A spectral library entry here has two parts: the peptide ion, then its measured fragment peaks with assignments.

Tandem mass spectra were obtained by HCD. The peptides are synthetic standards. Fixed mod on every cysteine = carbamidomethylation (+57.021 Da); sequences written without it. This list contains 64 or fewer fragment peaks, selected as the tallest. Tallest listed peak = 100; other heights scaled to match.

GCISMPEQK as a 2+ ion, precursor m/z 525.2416
110.072 4; 114.092 2; 120.081 3; 127.050 2; 129.102 9 y1-H2O
130.086 5 y1-NH3; 133.043 2 imm. C(cam); 136.076 3; 147.113 7 y1; 156.011 2
169.133 2; 173.128 2 int IS-CO; 175.119 2; 184.007 4; 190.064 19 a2
199.108 5 int PE-CO; 201.033 28; 201.124 5 int IS; 203.103 1; 218.059 72 b2
219.060 3; 223.155 3; 227.103 17 int PE; 229.100 1 int MP; 233.132 3
239.150 3; 240.134 16; 244.129 6; 246.127 7; 251.151 2
256.074 3; 257.161 15 y2-H2O; 258.144 21 y2-NH3; 275.171 25 y2; 276.179 2
314.156 2; 327.166 3; 331.143 3 b3; 355.161 30 int PEQ; 358.142 3 int MPE
369.172 3; 373.169 4; 386.203 7 y3-H2O; 400.162 2 b4-H2O; 404.210 4 y3
414.200 2; 418.174 2 b4; 445.175 2 int SMPE; 465.245 4; 466.234 2
483.257 5 y4-H2O; 484.241 9 y4-NH3; 486.197 2; 498.269 2; 501.267 100 y4
614.297 2 y5-H2O; 615.285 2 y5-NH3; 632.305 12 y5; 719.339 33 y6; 788.388 2
800.396 2; 814.410 2 y7-H2O; 815.399 2 y7-NH3; 832.424 16 y7
Estimated confidence: 99%

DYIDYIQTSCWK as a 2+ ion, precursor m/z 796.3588
130.086 3 y1-NH3; 136.076 9 imm. Y; 147.113 7 y1; 201.123 2 int ID-CO; 229.118 7 int ID
233.092 2; 249.160 5 int YI-CO; 251.103 88 a2; 277.155 3 int YI; 279.097 100 b2
331.176 2; 333.192 11 y2; 346.176 2; 347.161 3; 364.187 4 a3
374.171 2 b3-H2O; 392.182 32 b3; 394.124 6; 397.139 5; 459.260 2
477.272 2; 489.195 4 b4-H2O; 493.223 16 y3; 505.268 2 int IDYI; 507.209 33 b4
510.223 5; 520.241 2 int DYIQ; 529.194 2; 543.256 3 y8++; 555.242 2 int YIDY
557.187 9; 575.272 2; 580.255 26 y4; 583.237 2; 620.297 3
621.291 2; 624.262 2; 625.250 4; 642.276 10 a5; 648.307 2 y10-H2O++
652.264 2 b5-H2O; 657.313 3 y10++; 663.287 2 y5-H2O; 670.271 23 b5; 681.303 40 y5
738.336 2; 755.360 2 a6; 774.327 2; 783.357 8 b6; 787.356 3 precursor-H2O++
787.847 2 precursor-NH3++; 791.351 10 y6-H2O; 792.338 20 y6-NH3; 809.361 66 y6; 904.440 3 y7-H2O
905.401 2; 922.445 57 y7; 1067.494 2 y8-H2O; 1068.488 2 y8-NH3; 1085.508 38 y8
1182.525 5 y9-H2O; 1199.528 2; 1200.536 88 y9; 1313.622 20 y10
Estimated confidence: 99%